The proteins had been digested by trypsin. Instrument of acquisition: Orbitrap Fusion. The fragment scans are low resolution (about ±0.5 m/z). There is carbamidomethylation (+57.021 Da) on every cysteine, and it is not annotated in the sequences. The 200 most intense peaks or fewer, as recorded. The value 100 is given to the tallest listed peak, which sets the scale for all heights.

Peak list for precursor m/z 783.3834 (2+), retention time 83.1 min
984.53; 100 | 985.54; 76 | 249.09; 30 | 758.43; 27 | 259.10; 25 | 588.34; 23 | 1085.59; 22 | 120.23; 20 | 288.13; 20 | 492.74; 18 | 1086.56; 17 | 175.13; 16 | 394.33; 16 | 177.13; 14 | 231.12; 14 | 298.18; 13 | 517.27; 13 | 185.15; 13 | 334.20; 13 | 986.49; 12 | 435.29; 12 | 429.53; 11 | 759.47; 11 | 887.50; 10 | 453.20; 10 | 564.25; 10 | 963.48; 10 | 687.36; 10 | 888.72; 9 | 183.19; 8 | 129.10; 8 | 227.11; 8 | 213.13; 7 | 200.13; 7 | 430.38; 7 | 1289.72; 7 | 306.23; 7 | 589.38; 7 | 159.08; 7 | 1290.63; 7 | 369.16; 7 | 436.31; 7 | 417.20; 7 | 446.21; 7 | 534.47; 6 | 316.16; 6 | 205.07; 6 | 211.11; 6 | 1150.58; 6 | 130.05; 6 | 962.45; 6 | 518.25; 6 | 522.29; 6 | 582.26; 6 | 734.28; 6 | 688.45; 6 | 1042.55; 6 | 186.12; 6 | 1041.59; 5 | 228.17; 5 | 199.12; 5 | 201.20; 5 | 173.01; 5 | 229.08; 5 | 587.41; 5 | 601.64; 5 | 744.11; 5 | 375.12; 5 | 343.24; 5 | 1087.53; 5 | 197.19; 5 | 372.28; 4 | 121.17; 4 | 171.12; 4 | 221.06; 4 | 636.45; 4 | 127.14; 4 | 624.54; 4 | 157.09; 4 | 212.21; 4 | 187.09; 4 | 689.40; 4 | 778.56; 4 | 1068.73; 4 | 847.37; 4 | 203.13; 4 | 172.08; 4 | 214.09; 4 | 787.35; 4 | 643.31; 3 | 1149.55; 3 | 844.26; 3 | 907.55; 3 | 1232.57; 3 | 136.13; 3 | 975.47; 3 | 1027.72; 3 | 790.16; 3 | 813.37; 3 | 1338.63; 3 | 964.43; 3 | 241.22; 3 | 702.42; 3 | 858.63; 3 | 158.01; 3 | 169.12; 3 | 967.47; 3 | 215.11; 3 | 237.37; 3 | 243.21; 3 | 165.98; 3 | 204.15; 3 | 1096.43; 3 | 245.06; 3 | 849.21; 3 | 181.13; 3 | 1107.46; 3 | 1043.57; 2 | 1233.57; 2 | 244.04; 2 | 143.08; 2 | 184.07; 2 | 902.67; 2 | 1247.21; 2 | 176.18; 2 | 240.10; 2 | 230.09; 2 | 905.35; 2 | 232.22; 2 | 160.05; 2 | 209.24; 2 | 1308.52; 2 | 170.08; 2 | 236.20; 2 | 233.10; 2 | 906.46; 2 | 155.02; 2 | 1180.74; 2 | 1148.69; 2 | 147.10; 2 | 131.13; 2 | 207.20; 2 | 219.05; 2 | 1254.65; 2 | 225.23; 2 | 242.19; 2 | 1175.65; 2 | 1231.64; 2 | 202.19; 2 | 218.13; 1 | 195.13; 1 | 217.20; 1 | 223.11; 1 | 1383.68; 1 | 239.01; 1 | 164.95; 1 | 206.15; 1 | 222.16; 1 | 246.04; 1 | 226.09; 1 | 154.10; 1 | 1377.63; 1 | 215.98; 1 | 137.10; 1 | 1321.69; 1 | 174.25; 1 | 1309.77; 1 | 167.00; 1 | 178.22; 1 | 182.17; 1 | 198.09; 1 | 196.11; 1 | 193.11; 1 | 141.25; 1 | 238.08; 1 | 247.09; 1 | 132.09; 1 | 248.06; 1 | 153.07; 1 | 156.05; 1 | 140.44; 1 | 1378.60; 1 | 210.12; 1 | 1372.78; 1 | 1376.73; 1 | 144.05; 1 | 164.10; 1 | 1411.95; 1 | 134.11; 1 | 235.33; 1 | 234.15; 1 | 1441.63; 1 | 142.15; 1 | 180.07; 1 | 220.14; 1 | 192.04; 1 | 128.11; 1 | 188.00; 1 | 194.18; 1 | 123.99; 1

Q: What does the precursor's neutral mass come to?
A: M = (m/z − 1.00728) × 2 = 1564.752 Da.

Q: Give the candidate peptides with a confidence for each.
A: EFGFTPEAVAAAAER, 0.99

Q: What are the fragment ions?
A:
| m/z | ion |
|---|---|
| 120.23 | immonium F |
| 157.09 | y1-H2O |
| 175.13 | y1 |
| 249.09 | a2 |
| 259.10 | b2-H2O |
| 306.23 | a3 |
| 316.16 | b3-H2O |
| 334.20 | b3 |
| 435.29 | y9-H2O++ |
| 446.21 | y4 |
| 453.20 | a4 |
| 492.74 | y10++ |
| 517.27 | y5 |
| 518.25 | y5 isotope |
| 564.25 | b5-H2O |
| 582.26 | b5 |
| 588.34 | y6 |
| 589.38 | y6 isotope |
| 687.36 | y7 |
| 758.43 | y8 |
| 759.47 | y8 isotope |
| 887.50 | y9 |
| 967.47 | y10-NH3 |
| 984.53 | y10 |
| 985.54 | y10 isotope |
| 1085.59 | y11 |
| 1086.56 | y11 isotope |
| 1232.57 | y12 |
| 1233.57 | y12 isotope |
| 1289.72 | y13 |
| 1290.63 | y13 isotope |

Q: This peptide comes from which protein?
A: Transketolase (tkt, A0QWY0), residues 678 to 692.

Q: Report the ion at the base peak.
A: mz=984.53; ion=y10; description=the last 10 residues (PEAVAAAAER), charge 1+

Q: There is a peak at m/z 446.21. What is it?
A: m/z 446.21 = y4; the last 4 residues (AAER), charge 1+.